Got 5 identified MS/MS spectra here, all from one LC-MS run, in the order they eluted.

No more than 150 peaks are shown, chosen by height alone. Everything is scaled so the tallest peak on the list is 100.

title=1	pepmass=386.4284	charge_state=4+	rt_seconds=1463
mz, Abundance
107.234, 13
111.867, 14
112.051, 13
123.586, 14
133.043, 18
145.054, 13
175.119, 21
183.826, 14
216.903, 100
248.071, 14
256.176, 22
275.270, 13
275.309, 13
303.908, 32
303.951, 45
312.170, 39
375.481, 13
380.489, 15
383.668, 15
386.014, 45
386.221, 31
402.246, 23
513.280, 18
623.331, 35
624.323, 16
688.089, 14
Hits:
  RVEQC[+57.0215]SC[+57.0215]PDVHR | highly likely
Monoisotopic mass: 1541.6827 Da | Precursor error: +1.1 ppm | Share of listed intensity explained: 27% | Order taken from the database: R1-V2, E3-Q4, C5-C7, P8-H11
Explained peaks:
312.170  y5 2+
623.331  y5
256.176  b2
175.119  y1
513.280  b4
133.043  C(cam) immonium
383.668  y6-NH3 2+

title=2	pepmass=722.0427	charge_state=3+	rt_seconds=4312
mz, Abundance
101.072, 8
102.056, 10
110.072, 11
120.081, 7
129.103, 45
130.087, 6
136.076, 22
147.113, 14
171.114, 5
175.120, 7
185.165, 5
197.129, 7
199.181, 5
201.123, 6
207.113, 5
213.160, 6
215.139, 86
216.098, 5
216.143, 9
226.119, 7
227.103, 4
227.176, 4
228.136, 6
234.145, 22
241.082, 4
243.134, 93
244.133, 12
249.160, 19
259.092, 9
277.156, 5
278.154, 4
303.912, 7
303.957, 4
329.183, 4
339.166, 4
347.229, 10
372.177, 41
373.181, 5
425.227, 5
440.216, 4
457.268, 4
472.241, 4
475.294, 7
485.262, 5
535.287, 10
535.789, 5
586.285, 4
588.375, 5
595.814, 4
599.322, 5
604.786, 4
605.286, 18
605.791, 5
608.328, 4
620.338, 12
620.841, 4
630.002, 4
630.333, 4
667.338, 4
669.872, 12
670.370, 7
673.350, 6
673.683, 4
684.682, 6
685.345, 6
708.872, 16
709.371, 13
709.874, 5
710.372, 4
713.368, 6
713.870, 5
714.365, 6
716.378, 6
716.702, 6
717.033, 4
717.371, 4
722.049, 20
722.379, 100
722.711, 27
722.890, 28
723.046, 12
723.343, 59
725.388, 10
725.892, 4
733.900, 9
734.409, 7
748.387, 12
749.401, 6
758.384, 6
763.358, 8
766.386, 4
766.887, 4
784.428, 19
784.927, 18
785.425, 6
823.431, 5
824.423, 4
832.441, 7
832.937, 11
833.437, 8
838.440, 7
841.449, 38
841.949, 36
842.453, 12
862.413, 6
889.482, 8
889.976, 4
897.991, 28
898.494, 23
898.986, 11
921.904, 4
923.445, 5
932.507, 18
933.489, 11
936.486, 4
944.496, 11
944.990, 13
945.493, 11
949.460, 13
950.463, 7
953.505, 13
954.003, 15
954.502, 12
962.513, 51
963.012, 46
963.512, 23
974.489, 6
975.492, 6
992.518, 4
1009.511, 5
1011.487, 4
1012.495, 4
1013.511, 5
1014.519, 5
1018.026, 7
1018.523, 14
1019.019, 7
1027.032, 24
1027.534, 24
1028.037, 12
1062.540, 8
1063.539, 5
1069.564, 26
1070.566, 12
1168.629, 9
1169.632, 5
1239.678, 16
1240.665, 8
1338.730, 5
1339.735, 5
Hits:
  LYDKIDPEKLSVNSHFMK | almost certain
Monoisotopic mass: 2163.1034 Da | Precursor error: +1.3 ppm | Share of listed intensity explained: 19% | Order taken from the database: L1-Y2, D3-I5, P7-E8, S11-V12, N13-H15
Explained peaks:
129.103  y1-H2O
136.076  Y immonium
722.049  p 3+
249.160  a2
708.872  y12 2+
147.113  y1
949.460  y8
944.990  y16 2+ 13C
709.371  y12 2+ 13C
748.387  b6
110.072  H immonium
945.493  y16 2+ 13C2
944.496  y16 2+
102.056  E immonium
1062.540  y9
763.358  y6
120.081  F immonium
950.463  y8 13C
749.401  b13-H2O 2+
716.378  p-NH3 3+
974.489  b8
130.087  y1-NH3
975.492  b8 13C
277.156  b2
709.874  y12 2+ 13C2
425.227  y3
1009.511  b17 2+
1063.539  y9 13C
710.372  y12 2+ 13C3
766.386  y13 2+
766.887  y13 2+ 13C
278.154  y2
608.328  b10 2+
Another precursor seems to contribute: IEELNTQVAVHSEQIQISK (3+), giving y2 234.145, b2 243.134, y3 347.229, b3 372.177, b4 485.262, y5 588.375, y8 932.507, y9 1069.564, y10 1168.629, y11 1239.678

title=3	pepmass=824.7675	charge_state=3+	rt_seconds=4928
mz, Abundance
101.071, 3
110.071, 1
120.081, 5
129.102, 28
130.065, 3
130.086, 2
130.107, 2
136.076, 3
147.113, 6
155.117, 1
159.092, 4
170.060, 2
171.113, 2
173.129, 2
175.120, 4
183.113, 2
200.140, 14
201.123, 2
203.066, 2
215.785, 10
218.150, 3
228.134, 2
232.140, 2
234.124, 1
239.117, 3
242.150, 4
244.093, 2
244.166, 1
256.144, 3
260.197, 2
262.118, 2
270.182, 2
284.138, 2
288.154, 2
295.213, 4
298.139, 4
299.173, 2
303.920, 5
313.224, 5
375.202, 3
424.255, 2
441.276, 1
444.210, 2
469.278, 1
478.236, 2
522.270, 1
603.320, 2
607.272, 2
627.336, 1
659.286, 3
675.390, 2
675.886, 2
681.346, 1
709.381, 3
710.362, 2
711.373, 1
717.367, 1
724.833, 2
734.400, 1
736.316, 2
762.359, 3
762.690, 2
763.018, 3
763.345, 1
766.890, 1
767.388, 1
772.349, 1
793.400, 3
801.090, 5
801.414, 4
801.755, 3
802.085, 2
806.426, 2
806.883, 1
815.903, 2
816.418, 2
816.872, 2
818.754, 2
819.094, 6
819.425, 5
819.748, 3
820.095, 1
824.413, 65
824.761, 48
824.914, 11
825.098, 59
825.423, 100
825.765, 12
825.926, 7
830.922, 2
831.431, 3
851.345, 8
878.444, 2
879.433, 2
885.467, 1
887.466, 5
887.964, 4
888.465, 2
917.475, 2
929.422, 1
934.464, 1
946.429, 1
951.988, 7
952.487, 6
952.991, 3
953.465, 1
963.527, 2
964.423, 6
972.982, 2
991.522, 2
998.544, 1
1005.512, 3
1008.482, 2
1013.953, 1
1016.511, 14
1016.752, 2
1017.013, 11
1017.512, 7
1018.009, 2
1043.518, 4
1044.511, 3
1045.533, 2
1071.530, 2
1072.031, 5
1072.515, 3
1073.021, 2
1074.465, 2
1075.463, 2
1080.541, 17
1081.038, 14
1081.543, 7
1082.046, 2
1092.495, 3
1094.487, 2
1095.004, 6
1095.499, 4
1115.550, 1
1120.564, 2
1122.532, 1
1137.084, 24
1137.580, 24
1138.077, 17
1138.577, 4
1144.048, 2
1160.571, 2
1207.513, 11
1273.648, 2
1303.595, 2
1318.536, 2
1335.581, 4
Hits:
  AKLQEEIQLREEAENNLAAFR | highly likely
Monoisotopic mass: 2471.2769 Da | Precursor error: +1.5 ppm | Share of listed intensity explained: 30% | Order taken from the database: R10-E12, A13-F20
Explained peaks:
1137.084  y19 2+
1137.580  y19 2+ 13C
1080.541  y18 2+
1138.077  y19 2+ 13C2
1081.038  y18 2+ 13C
200.140  b2
1016.511  y17 2+
1017.013  y17 2+ 13C
951.988  y16 2+
1017.512  y17 2+ 13C2
1081.543  y18 2+ 13C2
819.094  p-NH3 3+
952.487  y16 2+ 13C
1072.031  y18-NH3 2+
120.081  F immonium
887.466  y15 2+
819.425  p-NH3 3+ 13C
801.090  y20 3+
313.224  b3
175.120  y1
295.213  b3-H2O
887.964  y15 2+ 13C
1138.577  y19 2+ 13C3
831.431  y14 2+ 13C
101.071  Q immonium
1005.512  y9
952.991  y16 2+ 13C2
830.922  y14 2+
710.362  y12 2+
1018.009  y17 2+ 13C3
1071.530  y18-H2O 2+
1082.046  y18 2+ 13C3
183.113  b2-NH3
299.173  int(NLA)
424.255  b4-NH3
888.465  y15 2+ 13C2
767.388  y13 2+ 13C
766.890  y13 2+
734.400  b12 2+

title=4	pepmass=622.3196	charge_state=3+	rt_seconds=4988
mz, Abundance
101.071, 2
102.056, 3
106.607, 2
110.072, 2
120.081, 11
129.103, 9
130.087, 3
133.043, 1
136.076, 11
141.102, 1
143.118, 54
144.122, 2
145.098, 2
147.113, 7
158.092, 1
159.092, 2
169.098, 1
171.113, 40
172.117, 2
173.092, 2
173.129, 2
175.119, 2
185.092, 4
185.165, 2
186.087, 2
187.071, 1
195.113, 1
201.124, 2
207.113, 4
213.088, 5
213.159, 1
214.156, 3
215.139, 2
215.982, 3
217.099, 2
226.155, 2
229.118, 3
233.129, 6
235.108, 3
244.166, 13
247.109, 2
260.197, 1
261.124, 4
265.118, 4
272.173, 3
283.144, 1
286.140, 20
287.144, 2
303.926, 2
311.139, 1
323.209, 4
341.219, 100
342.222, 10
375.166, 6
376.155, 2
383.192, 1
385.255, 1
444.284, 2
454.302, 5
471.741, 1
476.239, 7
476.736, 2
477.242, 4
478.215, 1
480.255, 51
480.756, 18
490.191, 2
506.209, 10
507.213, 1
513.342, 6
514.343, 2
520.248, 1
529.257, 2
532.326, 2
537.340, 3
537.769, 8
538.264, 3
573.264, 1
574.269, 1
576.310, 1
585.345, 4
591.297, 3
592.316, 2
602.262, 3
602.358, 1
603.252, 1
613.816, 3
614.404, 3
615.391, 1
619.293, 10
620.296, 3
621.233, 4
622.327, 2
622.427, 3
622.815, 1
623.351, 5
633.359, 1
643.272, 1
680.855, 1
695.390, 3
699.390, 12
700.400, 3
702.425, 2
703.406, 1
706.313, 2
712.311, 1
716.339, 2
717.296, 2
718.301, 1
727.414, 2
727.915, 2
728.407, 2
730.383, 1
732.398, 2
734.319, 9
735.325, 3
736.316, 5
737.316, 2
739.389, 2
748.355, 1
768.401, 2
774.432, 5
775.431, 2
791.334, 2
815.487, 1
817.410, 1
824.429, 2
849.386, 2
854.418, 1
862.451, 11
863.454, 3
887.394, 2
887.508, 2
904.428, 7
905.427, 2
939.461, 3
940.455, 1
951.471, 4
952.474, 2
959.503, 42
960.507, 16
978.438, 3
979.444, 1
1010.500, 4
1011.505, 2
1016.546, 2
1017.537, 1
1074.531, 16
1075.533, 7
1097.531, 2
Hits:
  TEKDDFIELC[+57.0215]TPGVIK | highly likely
Monoisotopic mass: 1863.9288 Da | Precursor error: +4.4 ppm | Share of listed intensity explained: 9% | Order taken from the database: T1-F6, C10-T11, P12-V14
Explained peaks:
120.081  F immonium
129.103  y1-H2O
147.113  y1
513.342  y5
774.432  y7
736.316  b6
213.088  b2-H2O
102.056  E immonium
978.438  b8
130.087  y1-NH3
775.431  y7 13C
716.339  b12-H2O 2+
1016.546  y9
737.316  b6 13C
849.386  b7
514.343  y5 13C
887.508  y8
260.197  y2
979.444  b8 13C
133.043  C(cam) immonium
Another precursor seems to contribute: GLDPYNMLPPK (2+), giving b2 171.113, y2 244.166, b3 286.140, y3 341.219, b4 383.192, y4 454.302, y5 585.345, y6 699.390, y7 862.451, b8 904.428, y8 959.503, y9 1074.531

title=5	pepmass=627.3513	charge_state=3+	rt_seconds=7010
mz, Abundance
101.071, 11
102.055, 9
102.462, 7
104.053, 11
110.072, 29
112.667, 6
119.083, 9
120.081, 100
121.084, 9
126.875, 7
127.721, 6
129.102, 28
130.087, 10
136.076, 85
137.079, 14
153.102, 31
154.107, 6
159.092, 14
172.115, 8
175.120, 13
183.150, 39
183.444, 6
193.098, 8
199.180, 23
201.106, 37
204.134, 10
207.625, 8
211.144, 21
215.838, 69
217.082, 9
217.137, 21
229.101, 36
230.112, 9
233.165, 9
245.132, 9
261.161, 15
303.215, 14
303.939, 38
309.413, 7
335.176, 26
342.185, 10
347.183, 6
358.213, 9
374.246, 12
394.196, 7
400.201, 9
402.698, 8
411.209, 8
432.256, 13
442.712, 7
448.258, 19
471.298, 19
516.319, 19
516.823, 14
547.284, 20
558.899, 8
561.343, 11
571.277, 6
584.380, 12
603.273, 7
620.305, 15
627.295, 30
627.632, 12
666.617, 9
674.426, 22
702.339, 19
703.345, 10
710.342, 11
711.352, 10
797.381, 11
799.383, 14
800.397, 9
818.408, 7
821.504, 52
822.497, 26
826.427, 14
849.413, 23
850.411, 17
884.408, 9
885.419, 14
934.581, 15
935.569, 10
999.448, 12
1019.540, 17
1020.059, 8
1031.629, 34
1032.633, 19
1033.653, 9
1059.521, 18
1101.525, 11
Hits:
  TQKTDQFPLFLIIMGK | almost certain
Monoisotopic mass: 1879.0277 Da | Precursor error: +2.3 ppm | Share of listed intensity explained: 35% | Order taken from the database: T1-Q2, T4-Q6, G15-K16
Explained peaks:
120.081  F immonium
821.504  y7
1031.629  y9
129.102  y1-H2O
335.176  y3
849.413  b7
674.426  y6
516.319  y9 2+
1032.633  y9 13C
702.339  b6
448.258  y4
471.298  int(PLFL)
850.411  b7 13C
934.581  y8
516.823  y9 2+ 13C
584.380  int(PLFLI)
374.246  int(LFL)
561.343  y5
104.053  M immonium
101.071  Q immonium
204.134  y2
703.345  b6 13C
130.087  y1-NH3
230.112  b2
358.213  b3
121.084  F immonium 13C

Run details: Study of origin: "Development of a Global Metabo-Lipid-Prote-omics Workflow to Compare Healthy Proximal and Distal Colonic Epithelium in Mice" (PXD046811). Sample from Mus musculus. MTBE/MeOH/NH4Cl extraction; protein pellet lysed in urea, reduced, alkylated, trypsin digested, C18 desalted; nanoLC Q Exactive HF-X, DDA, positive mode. The peptides result from digestion with trypsin. Setup: Q Exactive HF-X, HCD.